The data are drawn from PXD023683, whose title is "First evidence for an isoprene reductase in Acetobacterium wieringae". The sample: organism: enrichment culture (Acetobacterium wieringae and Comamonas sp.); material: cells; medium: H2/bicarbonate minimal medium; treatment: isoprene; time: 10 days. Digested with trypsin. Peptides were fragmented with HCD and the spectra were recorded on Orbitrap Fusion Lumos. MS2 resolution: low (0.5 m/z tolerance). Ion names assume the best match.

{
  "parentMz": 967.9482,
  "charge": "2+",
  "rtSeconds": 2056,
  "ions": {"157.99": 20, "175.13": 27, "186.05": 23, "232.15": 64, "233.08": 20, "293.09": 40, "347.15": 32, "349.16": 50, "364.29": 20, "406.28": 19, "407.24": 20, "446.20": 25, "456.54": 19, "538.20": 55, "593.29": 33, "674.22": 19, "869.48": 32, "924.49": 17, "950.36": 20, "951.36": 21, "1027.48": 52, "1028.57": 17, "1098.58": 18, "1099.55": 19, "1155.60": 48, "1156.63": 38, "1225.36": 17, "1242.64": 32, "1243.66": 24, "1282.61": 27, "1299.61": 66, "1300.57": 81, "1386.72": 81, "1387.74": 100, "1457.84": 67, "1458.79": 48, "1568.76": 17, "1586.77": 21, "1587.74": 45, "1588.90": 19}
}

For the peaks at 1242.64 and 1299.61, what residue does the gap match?
Observed difference: 56.97. Matching residue: glycine (G). Residue mass: 57.02.

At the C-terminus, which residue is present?
Arginine, R.

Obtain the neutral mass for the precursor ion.
(m/z − 1.00728) × 2 = 1933.882 Da.

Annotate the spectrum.
m/z 157.99: a2 or y1-NH3
m/z 175.13: y1
m/z 186.05: b2
m/z 232.15: y2
m/z 347.15: y3
m/z 349.16: b3
m/z 446.20: y4
m/z 593.29: y5
m/z 869.48: y7
m/z 1027.48: y9
m/z 1028.57: y9 isotope
m/z 1098.58: y10
m/z 1155.60: y11
m/z 1156.63: y11 isotope
m/z 1242.64: y12
m/z 1243.66: y12 isotope
m/z 1282.61: y13-NH3
m/z 1299.61: y13
m/z 1386.72: y14
m/z 1457.84: y15
m/z 1458.79: y15 isotope
m/z 1568.76: y16-H2O
m/z 1586.77: y16

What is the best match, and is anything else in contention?
1. NAYEASGSGAGTYLFVDGR	99%

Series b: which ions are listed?
b2 and b3.

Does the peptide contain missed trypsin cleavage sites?
Missed sites: 0.

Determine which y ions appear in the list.
y1, y2, y3, y4, y5, y7, y9, y10, y11, y12, y13, y14, y15 and y16.